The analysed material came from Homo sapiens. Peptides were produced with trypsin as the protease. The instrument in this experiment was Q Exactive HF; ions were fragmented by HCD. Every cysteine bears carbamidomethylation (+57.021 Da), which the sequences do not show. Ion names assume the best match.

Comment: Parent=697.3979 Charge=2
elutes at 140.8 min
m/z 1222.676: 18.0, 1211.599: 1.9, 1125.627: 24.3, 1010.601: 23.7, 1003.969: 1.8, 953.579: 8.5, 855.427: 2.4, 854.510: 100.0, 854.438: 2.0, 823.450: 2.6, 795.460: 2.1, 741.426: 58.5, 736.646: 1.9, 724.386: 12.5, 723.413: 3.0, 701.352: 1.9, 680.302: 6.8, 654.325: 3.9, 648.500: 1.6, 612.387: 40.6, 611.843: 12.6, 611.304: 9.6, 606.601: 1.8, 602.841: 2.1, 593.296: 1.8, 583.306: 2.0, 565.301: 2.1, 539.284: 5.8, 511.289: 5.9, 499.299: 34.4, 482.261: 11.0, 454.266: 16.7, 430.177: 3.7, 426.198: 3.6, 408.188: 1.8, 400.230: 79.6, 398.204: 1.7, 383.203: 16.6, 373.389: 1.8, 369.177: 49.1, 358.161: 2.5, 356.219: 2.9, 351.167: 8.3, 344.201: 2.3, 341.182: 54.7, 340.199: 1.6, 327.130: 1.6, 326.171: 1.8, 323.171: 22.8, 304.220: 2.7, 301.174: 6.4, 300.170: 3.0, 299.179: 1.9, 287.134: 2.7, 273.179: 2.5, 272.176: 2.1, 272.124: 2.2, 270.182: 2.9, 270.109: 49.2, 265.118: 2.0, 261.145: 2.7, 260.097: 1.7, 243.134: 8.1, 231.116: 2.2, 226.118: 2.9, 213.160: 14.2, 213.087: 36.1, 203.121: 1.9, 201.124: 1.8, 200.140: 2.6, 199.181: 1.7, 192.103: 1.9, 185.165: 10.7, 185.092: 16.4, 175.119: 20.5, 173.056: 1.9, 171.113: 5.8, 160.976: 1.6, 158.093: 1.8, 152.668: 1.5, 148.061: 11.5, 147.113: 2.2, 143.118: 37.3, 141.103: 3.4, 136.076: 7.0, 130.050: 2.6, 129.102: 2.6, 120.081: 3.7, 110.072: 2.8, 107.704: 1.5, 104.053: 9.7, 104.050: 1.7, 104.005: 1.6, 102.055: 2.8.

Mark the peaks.
175.119 y(1), 499.299 y(4), 741.426 y(6), 854.510 y(7), 287.134 b(4), 158.093 y(1)-17, 723.413 y(6)-18, 226.118 internal-AGP, 356.219 internal-LIE, 102.055 imm(E)

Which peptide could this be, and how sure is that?
1) TGAGPRLIEINPR, 0.95

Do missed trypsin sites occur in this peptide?
1, namely after R6.